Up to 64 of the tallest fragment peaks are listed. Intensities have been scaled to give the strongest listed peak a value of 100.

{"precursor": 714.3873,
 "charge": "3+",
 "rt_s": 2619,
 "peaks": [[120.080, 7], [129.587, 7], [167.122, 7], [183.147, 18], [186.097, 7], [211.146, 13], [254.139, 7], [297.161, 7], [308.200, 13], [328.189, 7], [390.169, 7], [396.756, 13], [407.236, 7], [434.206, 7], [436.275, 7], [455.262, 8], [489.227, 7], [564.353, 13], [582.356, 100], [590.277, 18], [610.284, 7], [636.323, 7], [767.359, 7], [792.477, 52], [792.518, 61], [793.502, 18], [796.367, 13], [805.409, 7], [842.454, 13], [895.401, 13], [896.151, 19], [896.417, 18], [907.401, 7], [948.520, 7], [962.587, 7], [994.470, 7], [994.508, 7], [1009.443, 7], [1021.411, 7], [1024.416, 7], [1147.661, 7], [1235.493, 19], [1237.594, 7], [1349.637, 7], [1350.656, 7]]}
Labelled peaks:
m/z 582.356: y5
m/z 792.518: y7
m/z 396.756: y7++
m/z 962.587: y9
m/z 1147.661: y11
m/z 407.236: b4
m/z 636.323: b6
m/z 796.367: b7
m/z 895.401: b8
m/z 994.470: b9
m/z 590.277: b11++
m/z 1349.637: b13
m/z 390.169: b7-NH3++
m/z 489.227: b9-NH3++
m/z 610.284: b12-NH3++
m/z 183.147: LP-CO internal
m/z 211.146: LP internal
m/z 1350.656: b13 iso1
Leading candidate: VLGHDNC[Carbamidomethyl]VVNAGLPLPPLQK (90%)
Precursor mass error: -2.9 ppm
Bonds covered: 8 of 19
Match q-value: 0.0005

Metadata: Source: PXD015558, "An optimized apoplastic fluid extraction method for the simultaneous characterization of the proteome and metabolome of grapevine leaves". Derived from Vitis vinifera. The study optimises a vacuum-infiltration-centrifugation method to extract apoplastic fluid from grapevine leaves for simultaneous proteome and metabolome profiling. Two cultivars, Trincadeira and Regent, were sampled from clonal plants. Proteins were fractionated by 1D gel and digested in-gel. The sample: material: leaf apoplastic fluid; extract: apoplastic proteins, methanol/ammonium acetate precipitated, in-gel trypsin digest. Proteins were digested with trypsin. The instrument in this experiment was TripleTOF 6600.